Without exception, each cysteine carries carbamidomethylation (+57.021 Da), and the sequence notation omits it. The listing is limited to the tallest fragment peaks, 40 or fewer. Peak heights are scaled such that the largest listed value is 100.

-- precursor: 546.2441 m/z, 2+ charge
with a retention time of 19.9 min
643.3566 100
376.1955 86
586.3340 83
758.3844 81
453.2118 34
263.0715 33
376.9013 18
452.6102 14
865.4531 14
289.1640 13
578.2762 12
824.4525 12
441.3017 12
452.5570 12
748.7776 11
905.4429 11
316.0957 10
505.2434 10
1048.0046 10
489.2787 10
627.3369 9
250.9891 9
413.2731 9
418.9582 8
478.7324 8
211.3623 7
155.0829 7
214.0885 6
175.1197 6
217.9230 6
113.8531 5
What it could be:
- ADM(+15.99)DGPLSNR (0.99)
Modified residues: oxidation on M3; Calculated monoisotopic mass: 1090.4713 Da; Bonds covered: 8 of 9
Interpreted peaks: 155.08 -> int(GP); 175.12 -> y1; 263.07 -> int(DM(+15.99)); 289.16 -> y2; 316.10 -> b3-18; 376.20 -> y3; 453.21 -> y8^2; 489.28 -> y4; 586.33 -> y5; 643.36 -> y6; 758.38 -> y7

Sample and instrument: Sampled organism(s): Homo sapiens. Enzyme: trypsin. Tandem mass spectra were obtained by HCD.